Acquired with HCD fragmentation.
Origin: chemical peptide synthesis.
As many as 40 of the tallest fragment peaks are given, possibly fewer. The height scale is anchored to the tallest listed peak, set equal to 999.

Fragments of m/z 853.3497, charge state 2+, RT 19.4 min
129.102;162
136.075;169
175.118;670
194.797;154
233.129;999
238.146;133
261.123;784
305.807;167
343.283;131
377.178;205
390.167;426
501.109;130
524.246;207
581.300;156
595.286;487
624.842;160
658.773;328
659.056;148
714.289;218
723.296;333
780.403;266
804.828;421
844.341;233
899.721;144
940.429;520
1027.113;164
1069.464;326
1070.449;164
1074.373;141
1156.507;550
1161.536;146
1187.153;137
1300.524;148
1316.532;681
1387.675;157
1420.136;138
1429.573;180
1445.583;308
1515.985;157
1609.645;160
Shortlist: {"PYEC[Carbamidomethyl]SEC[Carbamidomethyl]GKAFSDR": "99%"}
PTMs: carbamidomethylation on C4 and carbamidomethylation on C7
Molecular formula: C70H104N20O26S2
Mass error: -1.4 ppm
Explained intensity: 72%
Bond coverage: 11 of 13
Observed mass: 1704.685 Da
Residues whose order the peaks leave open: G8-K9, S12-D13
Peak assignments:
129.102;162 (none)
136.075;169 (imm(Y))
175.118;670 (y1)
194.797;154 (none)
233.129;999 (a2)
238.146;133 (none)
261.123;784 (b2)
305.807;167 (none)
343.283;131 (none)
377.178;205 (y3)
390.167;426 (b3)
501.109;130 (none)
524.246;207 (y4)
581.300;156 (none)
595.286;487 (y5)
624.842;160 (none)
658.773;328 (y11++)
659.056;148 (none)
714.289;218 (y12-H2O++)
723.296;333 (y12++)
780.403;266 (y7)
804.828;421 (y13++)
844.341;233 (precursor-H2O++)
899.721;144 (none)
940.429;520 (y8)
1027.113;164 (none)
1069.464;326 (y9)
1070.449;164 (none)
1074.373;141 (none)
1156.507;550 (y10)
1161.536;146 (none)
1187.153;137 (none)
1300.524;148 (none)
1316.532;681 (y11)
1387.675;157 (none)
1420.136;138 (none)
1429.573;180 (none)
1445.583;308 (y12)
1515.985;157 (none)
1609.645;160 (none)